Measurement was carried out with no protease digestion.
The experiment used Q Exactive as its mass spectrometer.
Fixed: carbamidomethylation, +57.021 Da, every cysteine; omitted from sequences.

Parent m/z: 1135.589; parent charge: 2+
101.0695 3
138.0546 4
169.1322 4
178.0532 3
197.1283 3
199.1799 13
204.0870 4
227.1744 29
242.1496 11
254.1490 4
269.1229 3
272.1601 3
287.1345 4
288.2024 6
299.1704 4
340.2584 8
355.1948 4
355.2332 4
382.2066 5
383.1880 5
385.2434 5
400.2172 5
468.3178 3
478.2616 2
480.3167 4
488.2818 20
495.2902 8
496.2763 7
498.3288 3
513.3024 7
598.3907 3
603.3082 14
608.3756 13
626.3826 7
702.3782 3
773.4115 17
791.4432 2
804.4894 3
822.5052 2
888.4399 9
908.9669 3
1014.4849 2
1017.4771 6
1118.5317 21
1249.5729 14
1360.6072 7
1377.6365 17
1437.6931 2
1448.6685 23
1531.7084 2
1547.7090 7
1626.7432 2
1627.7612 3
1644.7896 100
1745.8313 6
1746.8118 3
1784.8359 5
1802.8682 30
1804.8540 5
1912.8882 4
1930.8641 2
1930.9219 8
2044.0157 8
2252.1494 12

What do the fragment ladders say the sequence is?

Charge 2+ and m/z 1135.589 put the neutral mass of the precursor at 2269.163 Da.

y ions, from the C-terminus, starting at water plus a proton (19.018):
y2 288.2024: +269.1846 = perhaps L/I + R (order unknown)
y4 488.2818: +200.0794 = perhaps A + E (order unknown)
y5 603.3082: +115.0264 = D
y6 702.3782: +99.0700 = V
y7 773.4115: +71.0333 = A
y8 888.4399: +115.0284 = D
y9 1017.4771: +129.0372 = E
y10 1118.5317: +101.0546 = T
y11 1249.5729: +131.0412 = M
y12 1377.6365: +128.0636 = Q
y13 1448.6685: +71.0320 = A
y15 1644.7896: +196.1211 = perhaps P + V (order unknown)
y16 1745.8313: +101.0417 = T
y17 1802.8682: +57.0369 = G
y18 1930.9219: +128.0537 = Q
y19 2044.0157: +113.0938 = L/I
From the end of the y ladder to the whole peptide (MH+): 226.16 = a gap consistent with L/I + L/I

b series, read from the N-terminus, beginning at a proton (1.007):
b2 227.1744: +226.1671 = a gap consistent with L/I + L/I
b3 340.2584: +113.0840 = L/I
b4 468.3178: +128.0594 = Q
b6 626.3826: +158.0648 = perhaps A + S, or G + T (order unknown)
b8 822.5052: +196.1226 = perhaps P + V (order unknown)

Reading, N- to C-terminus: (226.1671 Da)LQGT(196.1226 Da)AQMTEDAVD(200.0794 Da)(269.1846 Da) (unresolved stretches are given as masses). Read L as L or I.

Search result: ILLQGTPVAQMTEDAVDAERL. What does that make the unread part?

The gap of 226.1671 is IL, calculated 226.168.
The gap of 196.1226 is PV, calculated 196.121.
The gap of 200.0794 is AE, calculated 200.080.
The gap of 269.1846 is RL, calculated 269.185.
Calculated mass 2269.162 Da; observed 2269.163 Da.

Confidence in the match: confident
Ions assigned:
288.2024 → y2
488.2818 → y4
603.3082 → y5
702.3782 → y6
773.4115 → y7
888.4399 → y8
1017.4771 → y9
1118.5317 → y10
1249.5729 → y11
1377.6365 → y12
1448.6685 → y13
1644.7896 → y15
1745.8313 → y16
1802.8682 → y17
1930.9219 → y18
2044.0157 → y19
227.1744 → b2
340.2584 → b3
468.3178 → b4
626.3826 → b6
822.5052 → b8
400.2172 → y3-NH3
1360.6072 → y12-NH3
1627.7612 → y15-NH3
1784.8359 → y17-H2O
1912.8882 → y18-H2O
608.3756 → b6-H2O
804.4894 → b8-H2O
199.1799 → a2
598.3907 → a6
169.1322 → internal-PV-CO
197.1283 → internal-PV
242.1496 → internal-LQ
269.1229 → internal-QGT-H2O
287.1345 → internal-QGT
299.1704 → internal-LQG
355.1948 → internal-GTPV
355.2332 → internal-LLQ
101.0695 → Imm-Q